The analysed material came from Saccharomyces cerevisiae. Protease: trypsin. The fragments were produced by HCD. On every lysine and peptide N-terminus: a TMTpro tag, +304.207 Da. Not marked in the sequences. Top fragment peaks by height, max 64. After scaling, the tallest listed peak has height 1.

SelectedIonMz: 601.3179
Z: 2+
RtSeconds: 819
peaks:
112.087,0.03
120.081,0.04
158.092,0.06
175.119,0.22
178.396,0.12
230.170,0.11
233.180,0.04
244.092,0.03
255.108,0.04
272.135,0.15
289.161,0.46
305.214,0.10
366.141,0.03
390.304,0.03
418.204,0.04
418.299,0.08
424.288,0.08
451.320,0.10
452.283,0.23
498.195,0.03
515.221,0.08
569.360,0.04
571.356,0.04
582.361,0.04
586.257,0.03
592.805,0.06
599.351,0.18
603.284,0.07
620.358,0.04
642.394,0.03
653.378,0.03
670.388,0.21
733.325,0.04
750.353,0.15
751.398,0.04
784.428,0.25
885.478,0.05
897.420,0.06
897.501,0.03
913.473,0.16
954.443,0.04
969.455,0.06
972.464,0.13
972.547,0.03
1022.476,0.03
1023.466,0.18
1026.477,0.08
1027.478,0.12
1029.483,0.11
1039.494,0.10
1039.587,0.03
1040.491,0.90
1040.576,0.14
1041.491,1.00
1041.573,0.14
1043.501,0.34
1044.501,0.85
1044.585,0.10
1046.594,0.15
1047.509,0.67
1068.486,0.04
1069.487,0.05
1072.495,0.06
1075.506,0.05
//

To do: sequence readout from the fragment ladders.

The neutral mass is 1200.621 Da for the 2+ precursor at m/z 601.3179.

y series, read from the C-terminus, starting from water plus a proton (19.018):
y1 175.119: +156.101 = R
y2 289.161: +114.042 = N
y3 418.204: +129.043 = E
y5 603.284: +185.080 = a mass that would fit A + N, or G + Q
y6 750.353: +147.069 = F
Mass difference, last y ion to MH+: 451.28 = F with the terminal +304.21

b series (read from the N-terminus; start 1.007, a proton):
b1 452.283: +451.276 = F with the terminal +304.21
b2 599.351: +147.068 = F
b3 670.388: +71.037 = A
b4 784.428: +114.040 = N
b5 913.473: +129.045 = E
What is left from the last b ion to MH+ less water: 270.14 = a mass that would fit N + R

The peptide FFANENR is the match, with a theoretical mass of 1200.621 Da.

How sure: 99%
Ion assignments: y1 at 175.119, y2 at 289.161, y3 at 418.204, y5 at 603.284, y6 at 750.353, b1 at 452.283, b2 at 599.351, b3 at 670.388, b4 at 784.428, b5 at 913.473, y1-17 at 158.092, y2-17 at 272.135, y4-17 at 515.221, y5-17 at 586.257, y6-17 at 733.325, a1 at 424.288, a2 at 571.356, a3 at 642.394, a5 at 885.478, precursor-17^2+ at 592.805, imm. R-17 at 112.087, imm. F at 120.081, whole tag at 305.214